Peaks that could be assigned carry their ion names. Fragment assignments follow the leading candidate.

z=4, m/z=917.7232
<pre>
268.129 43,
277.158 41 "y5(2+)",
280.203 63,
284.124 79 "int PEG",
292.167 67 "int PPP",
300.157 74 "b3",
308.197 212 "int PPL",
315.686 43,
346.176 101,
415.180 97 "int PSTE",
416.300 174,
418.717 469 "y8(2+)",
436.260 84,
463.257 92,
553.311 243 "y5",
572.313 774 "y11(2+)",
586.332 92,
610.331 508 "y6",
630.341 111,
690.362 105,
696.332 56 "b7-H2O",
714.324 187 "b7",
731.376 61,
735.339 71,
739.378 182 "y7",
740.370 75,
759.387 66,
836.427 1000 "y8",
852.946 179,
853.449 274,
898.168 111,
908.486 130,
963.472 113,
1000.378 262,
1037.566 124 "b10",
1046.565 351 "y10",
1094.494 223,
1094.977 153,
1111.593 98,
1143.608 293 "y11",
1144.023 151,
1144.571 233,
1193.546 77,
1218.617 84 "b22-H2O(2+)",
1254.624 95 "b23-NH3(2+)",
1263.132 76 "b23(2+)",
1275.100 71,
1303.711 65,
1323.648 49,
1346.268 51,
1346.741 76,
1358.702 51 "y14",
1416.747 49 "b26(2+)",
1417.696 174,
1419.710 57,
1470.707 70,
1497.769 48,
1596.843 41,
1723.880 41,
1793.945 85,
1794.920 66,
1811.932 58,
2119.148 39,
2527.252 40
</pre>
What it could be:
#1 ALDPSTEPLIFQQLEIDHYVGSAPPLPEGPPPSR (90%)
Monoisotopic mass: 3666.8570 Da; Precursor mass error: +1.8 ppm; Matched intensity: 55%; Protein's organism: Mus musculus; Residues whose order the peaks leave open: A1-D3, P4-E7, P8-I10, F11-V20, G21-A23, P25-L26, P30-R34
Probable co-eluting peptide: VTYVVLDEADRMFDMGFEPQVMR/3 at m/z 916.77, with b4 463.26, y5 630.34, y6 759.39, y8 963.47

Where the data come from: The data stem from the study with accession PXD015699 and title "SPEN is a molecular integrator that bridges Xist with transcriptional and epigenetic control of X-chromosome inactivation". Biological source: Mus musculus. Experimental condition: material: nuclear extract; extract: GFP-trap immunoprecipitate. The peptides result from digestion with trypsin. Spectra were recorded on Q Exactive HF-X using HCD fragmentation.